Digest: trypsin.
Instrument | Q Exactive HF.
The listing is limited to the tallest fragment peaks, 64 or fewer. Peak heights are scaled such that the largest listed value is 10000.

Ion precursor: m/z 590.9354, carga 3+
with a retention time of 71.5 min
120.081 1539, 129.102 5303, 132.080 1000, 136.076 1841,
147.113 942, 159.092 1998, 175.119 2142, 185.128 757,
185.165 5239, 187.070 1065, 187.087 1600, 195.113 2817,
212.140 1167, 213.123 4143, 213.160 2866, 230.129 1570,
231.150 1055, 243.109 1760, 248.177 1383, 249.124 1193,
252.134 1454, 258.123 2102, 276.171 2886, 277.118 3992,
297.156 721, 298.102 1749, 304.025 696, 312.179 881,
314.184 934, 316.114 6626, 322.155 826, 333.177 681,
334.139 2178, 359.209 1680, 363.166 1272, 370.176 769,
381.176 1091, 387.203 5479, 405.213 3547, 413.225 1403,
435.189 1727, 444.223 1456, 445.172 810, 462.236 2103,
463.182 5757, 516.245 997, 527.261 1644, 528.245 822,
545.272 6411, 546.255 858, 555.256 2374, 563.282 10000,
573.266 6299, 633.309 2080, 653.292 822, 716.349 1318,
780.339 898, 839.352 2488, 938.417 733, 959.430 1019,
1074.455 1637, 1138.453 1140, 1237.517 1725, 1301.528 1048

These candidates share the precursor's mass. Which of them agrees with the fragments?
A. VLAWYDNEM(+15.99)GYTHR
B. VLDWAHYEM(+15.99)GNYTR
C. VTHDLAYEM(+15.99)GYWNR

The peptide is VLAWYDNEM(+15.99)GYTHR (A). Matched b and y fragment ions: 8 for A, 3 for B and 1 for C.

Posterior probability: 99%
Peak labels: 136.08 imm. Y | 159.09 imm. W | 175.12 y1 | 185.17 a2 | 213.16 b2 | 312.18 y2 | 413.23 y3 | 633.31 y5 | 716.35 y6-CH4SO | 780.34 y6 | 959.43 y8-CH4SO | 1074.46 y9-CH4SO | 1138.45 y9 | 1237.52 y10-CH4SO | 1301.53 y10